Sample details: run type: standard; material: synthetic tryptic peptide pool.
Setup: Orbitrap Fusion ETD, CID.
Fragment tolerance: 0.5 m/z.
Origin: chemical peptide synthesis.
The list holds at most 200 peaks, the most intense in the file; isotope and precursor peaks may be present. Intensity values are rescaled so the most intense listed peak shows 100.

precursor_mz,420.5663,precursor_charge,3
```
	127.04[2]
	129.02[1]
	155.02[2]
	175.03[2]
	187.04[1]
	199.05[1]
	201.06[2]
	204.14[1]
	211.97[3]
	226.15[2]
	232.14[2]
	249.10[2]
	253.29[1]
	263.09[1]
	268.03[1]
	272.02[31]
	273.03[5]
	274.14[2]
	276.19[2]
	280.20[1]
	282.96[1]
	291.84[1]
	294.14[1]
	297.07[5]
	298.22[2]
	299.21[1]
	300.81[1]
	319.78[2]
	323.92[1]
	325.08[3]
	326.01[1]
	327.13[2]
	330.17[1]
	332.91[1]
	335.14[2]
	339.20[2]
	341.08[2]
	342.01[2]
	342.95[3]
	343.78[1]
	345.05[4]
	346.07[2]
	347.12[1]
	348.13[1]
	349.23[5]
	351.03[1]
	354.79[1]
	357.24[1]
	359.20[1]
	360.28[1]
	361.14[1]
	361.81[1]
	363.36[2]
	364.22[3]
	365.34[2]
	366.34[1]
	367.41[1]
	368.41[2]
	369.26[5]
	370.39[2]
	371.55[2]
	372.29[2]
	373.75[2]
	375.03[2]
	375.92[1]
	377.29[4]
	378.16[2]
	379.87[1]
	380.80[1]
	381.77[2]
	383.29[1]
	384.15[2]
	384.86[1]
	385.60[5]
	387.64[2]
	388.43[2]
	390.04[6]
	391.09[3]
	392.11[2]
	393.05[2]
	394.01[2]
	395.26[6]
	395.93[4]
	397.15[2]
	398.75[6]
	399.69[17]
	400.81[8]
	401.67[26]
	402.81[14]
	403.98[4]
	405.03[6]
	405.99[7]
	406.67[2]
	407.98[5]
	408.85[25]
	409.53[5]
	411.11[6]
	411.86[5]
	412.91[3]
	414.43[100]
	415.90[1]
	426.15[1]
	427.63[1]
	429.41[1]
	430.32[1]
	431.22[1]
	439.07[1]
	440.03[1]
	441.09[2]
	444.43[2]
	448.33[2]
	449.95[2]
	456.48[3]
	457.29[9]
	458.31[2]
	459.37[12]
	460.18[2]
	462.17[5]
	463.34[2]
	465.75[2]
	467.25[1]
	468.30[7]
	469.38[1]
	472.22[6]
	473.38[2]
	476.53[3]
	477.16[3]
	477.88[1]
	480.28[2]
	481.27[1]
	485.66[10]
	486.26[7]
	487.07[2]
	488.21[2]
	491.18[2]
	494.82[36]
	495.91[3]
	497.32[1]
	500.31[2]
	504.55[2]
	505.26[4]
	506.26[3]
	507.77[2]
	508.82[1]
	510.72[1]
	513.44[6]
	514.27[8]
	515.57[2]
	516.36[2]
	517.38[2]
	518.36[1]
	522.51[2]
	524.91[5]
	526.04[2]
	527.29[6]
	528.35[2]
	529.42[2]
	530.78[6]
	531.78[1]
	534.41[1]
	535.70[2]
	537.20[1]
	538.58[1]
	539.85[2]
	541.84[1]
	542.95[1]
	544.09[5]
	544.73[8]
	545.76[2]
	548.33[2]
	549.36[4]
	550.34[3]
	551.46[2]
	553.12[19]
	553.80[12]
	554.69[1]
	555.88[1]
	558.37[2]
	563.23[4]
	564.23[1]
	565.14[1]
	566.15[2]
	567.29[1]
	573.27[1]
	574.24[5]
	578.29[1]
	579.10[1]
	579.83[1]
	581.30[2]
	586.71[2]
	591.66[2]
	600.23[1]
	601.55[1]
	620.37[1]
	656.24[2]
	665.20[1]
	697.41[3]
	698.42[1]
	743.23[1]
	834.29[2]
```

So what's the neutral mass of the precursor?
A neutral mass of 1258.677 Da follows from (m/z − 1.00728) × 3.

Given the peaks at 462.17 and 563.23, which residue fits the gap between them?
It works out to 101.06, which fits threonine (T) (residue mass 101.05).

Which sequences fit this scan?
#1 GPGLHTPKAEPR (very strong)

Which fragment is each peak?
211.97 b3, 272.02 y2, 325.08 b4, 399.69 y7++, 401.67 y11+++, 414.43 p-H2O+++, 459.37 y8-H2O++, 462.17 b5, 472.22 y4, 473.38 y4 isotope, 485.66 b10-H2O++, 494.82 b10++, 553.12 y10++, 563.23 b6, 564.23 b6 isotope, 697.41 y6, 698.42 y6 isotope

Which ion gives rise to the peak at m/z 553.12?
m/z 553.12 is identified as y10++, representing the last 10 residues (GLHTPKAEPR), charge 2+.